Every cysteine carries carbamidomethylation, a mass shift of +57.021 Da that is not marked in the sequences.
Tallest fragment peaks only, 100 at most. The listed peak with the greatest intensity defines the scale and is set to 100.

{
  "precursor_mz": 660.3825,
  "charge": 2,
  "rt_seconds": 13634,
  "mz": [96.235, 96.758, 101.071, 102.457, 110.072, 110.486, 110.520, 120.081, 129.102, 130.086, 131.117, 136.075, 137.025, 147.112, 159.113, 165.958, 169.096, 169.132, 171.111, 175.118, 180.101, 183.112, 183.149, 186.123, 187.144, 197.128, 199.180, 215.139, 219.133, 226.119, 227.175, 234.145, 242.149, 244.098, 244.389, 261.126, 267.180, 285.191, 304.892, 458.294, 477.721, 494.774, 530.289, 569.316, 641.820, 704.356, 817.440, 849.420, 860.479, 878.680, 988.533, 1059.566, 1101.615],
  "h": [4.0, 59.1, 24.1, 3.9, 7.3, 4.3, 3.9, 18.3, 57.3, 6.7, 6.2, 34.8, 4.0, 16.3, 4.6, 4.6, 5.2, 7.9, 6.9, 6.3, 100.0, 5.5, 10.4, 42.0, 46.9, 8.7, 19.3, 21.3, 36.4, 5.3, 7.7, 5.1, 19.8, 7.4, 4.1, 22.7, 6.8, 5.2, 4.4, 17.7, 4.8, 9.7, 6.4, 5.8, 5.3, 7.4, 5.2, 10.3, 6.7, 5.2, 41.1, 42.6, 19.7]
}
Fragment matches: 219.133 y2, 186.123 b2, 285.191 b3, 860.479 b8, 988.533 b9, 494.774 b9(2+), 1101.615 b10, 169.096 b2-17, 267.180 b3-18, 704.356 internal-PTTYIQ, 101.071 Q immonium, 136.075 Y immonium
Peptide call: GKVPTTYIQILS
Certainty: fairly high, 90%
Modifications: none; Precursor error: +0.6 ppm; Explained intensity: 28%; Protein match: Uncharacterized protein (TRIADDRAFT_37214, B3RPD7); Position in protein: 339-350; Measured neutral mass: 1318.750 Da; Order not shown by the fragments: G1-K2, P4-I8, L11-S12

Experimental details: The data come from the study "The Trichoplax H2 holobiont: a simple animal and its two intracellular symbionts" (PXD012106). Organism of origin: Trichoplax sp. H2. Conditions of this sample: material: whole animals. Digestion enzyme: trypsin. The fragmentation method was HCD, and the measurements were made on Q Exactive.